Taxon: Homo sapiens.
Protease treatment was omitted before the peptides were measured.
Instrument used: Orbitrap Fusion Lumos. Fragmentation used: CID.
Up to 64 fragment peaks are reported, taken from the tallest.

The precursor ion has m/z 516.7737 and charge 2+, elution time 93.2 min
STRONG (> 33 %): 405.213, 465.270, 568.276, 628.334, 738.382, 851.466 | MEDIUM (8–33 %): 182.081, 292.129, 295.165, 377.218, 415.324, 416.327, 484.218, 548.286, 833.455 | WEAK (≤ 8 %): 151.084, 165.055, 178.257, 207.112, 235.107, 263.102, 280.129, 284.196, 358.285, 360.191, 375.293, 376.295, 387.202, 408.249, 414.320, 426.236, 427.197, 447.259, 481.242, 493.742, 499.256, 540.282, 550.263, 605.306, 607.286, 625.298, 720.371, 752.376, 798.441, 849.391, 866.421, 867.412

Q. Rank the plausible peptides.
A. SFGLYGLLY
Confidence in the match: 99%

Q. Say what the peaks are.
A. y1 at 182.081, a2 at 207.112, b2 at 235.107, int. GLL at 284.196, b3 at 292.129, y2 at 295.165, a4 at 377.218, b4-H2O at 387.202, b4 at 405.213, y3 at 408.249, y4-H2O at 447.259, y4 at 465.270, int. FGLY at 481.242, a5 at 540.282, b5-H2O at 550.263, b5 at 568.276, b6-H2O at 607.286, b6 at 625.298, y5 at 628.334, b7-H2O at 720.371, b7 at 738.382, y7 at 798.441, b8-H2O at 833.455, b8 at 851.466
Another precursor seems to contribute: FFGPVGFNF (2+, m/z 516.25): y2 at 280.129, y3 at 427.197, y4 at 484.218, b5 at 548.286, b6 at 605.306, b7 at 752.376, b8 at 866.421